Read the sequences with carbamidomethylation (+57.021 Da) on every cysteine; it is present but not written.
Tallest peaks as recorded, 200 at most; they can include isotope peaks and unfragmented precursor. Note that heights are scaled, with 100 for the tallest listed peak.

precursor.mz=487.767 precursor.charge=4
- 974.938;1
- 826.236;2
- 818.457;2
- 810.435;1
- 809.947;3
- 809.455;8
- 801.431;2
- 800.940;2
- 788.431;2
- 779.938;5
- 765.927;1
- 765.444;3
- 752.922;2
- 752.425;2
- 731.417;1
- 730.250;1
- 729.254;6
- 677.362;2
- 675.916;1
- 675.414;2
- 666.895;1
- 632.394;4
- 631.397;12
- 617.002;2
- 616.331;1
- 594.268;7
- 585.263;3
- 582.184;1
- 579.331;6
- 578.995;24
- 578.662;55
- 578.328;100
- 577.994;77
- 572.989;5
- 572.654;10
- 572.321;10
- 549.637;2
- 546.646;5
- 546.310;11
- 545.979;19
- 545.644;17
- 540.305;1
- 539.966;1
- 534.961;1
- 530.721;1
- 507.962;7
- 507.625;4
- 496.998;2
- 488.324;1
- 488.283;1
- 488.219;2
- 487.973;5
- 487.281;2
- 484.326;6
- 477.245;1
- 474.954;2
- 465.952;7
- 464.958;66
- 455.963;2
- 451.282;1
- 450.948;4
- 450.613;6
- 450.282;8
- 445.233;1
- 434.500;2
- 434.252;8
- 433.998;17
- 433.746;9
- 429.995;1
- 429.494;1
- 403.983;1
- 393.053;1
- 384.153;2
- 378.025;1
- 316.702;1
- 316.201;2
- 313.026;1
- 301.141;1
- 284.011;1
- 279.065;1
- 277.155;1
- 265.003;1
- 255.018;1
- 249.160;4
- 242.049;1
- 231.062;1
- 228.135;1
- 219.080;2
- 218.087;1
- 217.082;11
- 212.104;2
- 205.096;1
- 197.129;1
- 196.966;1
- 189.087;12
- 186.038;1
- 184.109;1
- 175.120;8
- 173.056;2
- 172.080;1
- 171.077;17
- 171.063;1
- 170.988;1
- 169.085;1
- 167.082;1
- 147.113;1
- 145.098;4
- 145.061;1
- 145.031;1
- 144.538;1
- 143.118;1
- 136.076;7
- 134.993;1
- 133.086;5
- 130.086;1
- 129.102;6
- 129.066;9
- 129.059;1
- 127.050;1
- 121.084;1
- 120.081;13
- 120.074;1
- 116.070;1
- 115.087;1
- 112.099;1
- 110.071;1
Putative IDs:
1. TDPNGDYIRRYLPVLR (0.90)
Chemical formula: C87H138N26O25; Share of listed intensity explained: 58%; Protein: Cryptochrome-1 (CRY1, Q16526); Location: 422-437; Protein's organism: Homo sapiens
What each peak is:
y1: 175.120
y4: 484.326
y10+++: 450.282
y12+++: 507.625
y13+++: 545.644
y14+++: 577.994
y14++++: 433.746
y15+++: 616.331
b2: 217.082
y12-NH3++: 752.425
y13-NH3++: 809.455
a2: 189.087
int(DPNG): 384.153
Imm-Y: 136.076
b2 isotope: 218.087
y14++++ isotope: 433.998
y14++++ 2nd isotope: 434.252
y14++++ 3rd isotope: 434.500
y10+++ isotope: 450.613
y10+++ 2nd isotope: 450.948
y10+++ 3rd isotope: 451.282
y13+++ isotope: 545.979
y13+++ 2nd isotope: 546.310
y13+++ 3rd isotope: 546.646
y14+++ isotope: 578.328
y14+++ 2nd isotope: 578.662
y14+++ 3rd isotope: 578.995
y12-NH3++ isotope: 752.922

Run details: This one is from Homo sapiens. Peptides were produced with trypsin as the protease. Fragmentation = HCD.